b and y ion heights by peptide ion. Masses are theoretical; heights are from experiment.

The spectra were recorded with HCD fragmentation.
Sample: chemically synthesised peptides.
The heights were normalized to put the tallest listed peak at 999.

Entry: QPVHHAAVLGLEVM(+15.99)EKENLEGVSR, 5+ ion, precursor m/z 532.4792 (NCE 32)
175.12=97 y1
226.12=22 b2
262.15=205 y2
300.16=47 b5++
335.67=27 b6++
361.22=51 y3
371.19=37 b7++
418.24=999 y4
420.73=40 b8++
462.25=24 b4
469.57=25 y12+++
477.27=19 b9++
505.78=151 b10++
516.28=34 y9++
547.28=427 y5
562.32=44 b11++
580.80=73 y10++
626.84=52 b12++
654.32=251 y11++
660.37=61 y6
703.85=104 y12++
741.38=44 b7
774.41=67 y7
903.45=50 y8
1031.55=26 y9
1160.59=29 y10

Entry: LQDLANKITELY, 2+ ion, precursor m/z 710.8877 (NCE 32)
182.08=629 y1
242.15=899 b2
295.17=606 y2
357.18=999 b3
392.22=18 b7++
424.21=19 y3
448.76=22 b8++
470.26=136 b4
499.29=61 b9++
525.26=124 y4
541.30=143 b5
563.81=113 b10++
620.35=27 b11++
654.35=16 y11++
766.43=218 y6
783.44=178 b7
880.48=157 y7
896.52=336 b8
951.51=196 y8
997.57=177 b9
1064.60=82 y9
1126.61=522 b10
1179.63=272 y10
1239.69=48 b11

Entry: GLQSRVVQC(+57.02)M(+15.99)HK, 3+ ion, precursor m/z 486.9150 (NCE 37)
147.11=516 y1
171.11=762 b2
271.66=88 b5++
284.17=966 y2
299.17=70 b3
386.20=20 b4
431.21=186 y3
537.27=111 y8++
542.30=549 b5
580.79=925 y9++
591.24=276 y4
641.37=313 b6
644.82=999 y10++
719.30=194 y5
740.44=122 b7
818.36=91 y6
868.50=32 b8
917.43=32 y7

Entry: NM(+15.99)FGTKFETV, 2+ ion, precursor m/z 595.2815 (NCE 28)
118.09=323 y1
219.13=569 y2
262.09=999 b2
409.15=99 b3
536.74=89 b9++
567.22=65 b5
623.34=127 y5
724.39=86 y6
781.41=519 y7
842.39=67 b7
928.48=904 y8
971.43=292 b8
1072.48=117 b9

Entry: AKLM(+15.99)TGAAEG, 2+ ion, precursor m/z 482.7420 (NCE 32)
200.14=316 b2
205.08=189 y2
276.12=106 y3
309.67=72 b6++
313.22=67 b3
345.19=64 b7++
460.26=112 b4
505.23=31 y6
618.33=215 b6
689.37=867 b7
760.40=999 b8
889.44=33 b9

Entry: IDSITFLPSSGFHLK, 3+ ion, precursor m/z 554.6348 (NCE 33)
147.11=225 y1
229.12=254 b2
260.20=110 y2
316.15=115 b3
397.26=107 y3
436.73=440 y8++
493.28=81 y9++
601.35=107 y5
677.35=89 b6
688.38=174 y6
775.41=316 y7
872.46=999 y8
985.55=141 y9

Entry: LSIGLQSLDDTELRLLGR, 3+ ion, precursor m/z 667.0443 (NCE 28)
175.12=7 y1
201.12=134 b2
232.14=2 y2
314.21=7 b3
345.22=2 y3
364.25=23 y6++
371.23=91 b4
428.77=3 y7++
458.31=7 y4
479.30=66 y8++
484.31=27 b5
536.81=56 y9++
594.32=93 y10++
612.37=18 b6
650.86=118 y11++
694.38=495 y12++
699.40=6 b7
727.49=3 y6
758.41=486 y13++
814.95=205 y14++
843.46=999 y15++
900.00=229 y16++
943.52=178 y17++
957.58=13 y8
1072.61=3 y9

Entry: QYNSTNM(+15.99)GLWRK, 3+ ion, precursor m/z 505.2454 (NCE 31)
147.11=470 y1
245.15=40 y3++
292.13=111 b2
301.69=64 y4++
303.21=185 y2
330.20=128 y5++
403.72=238 y6++
460.74=531 y7++
489.29=787 y3
511.27=532 y8++
554.78=964 y9++
602.38=208 y4
611.80=759 y10++
659.40=999 y5
684.31=144 b11++
693.34=155 y11++
806.43=223 y6
920.48=181 y7
1021.52=44 y8